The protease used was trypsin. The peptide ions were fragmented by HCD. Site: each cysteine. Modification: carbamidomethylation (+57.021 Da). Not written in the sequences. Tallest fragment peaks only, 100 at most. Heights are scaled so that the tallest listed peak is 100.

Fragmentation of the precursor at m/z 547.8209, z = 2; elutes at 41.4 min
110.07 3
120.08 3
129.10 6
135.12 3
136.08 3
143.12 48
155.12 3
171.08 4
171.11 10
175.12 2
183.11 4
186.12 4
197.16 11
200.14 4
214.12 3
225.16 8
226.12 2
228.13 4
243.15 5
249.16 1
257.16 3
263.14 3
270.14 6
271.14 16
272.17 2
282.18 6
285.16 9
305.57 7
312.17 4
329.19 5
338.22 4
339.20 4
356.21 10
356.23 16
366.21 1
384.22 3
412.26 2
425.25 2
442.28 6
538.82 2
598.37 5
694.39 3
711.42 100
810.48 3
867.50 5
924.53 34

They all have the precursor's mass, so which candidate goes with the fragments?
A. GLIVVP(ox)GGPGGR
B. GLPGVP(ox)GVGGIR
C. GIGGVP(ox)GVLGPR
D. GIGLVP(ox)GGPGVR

Best fit: C

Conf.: 0.90
Peak identities: y7 at 711.42, a2 at 143.12, y10 at 924.53, a5 at 356.23, b2 at 171.11, y7^2 at 356.21, b4 at 285.16, y4 at 442.28, int GVP(ox) at 270.14, y3 at 329.19, y9 at 867.50, y6 at 598.37, a3 at 200.14, b3 at 228.13, y3-NH3 at 312.17, int P(ox)G at 171.08, int GGV at 214.12, a4 at 257.16, y7-NH3 at 694.39, y8 at 810.48, b5 at 384.22, prec-H2O^2 at 538.82, y2 at 272.17, y1 at 175.12, y4-NH3 at 425.25, b5-H2O at 366.21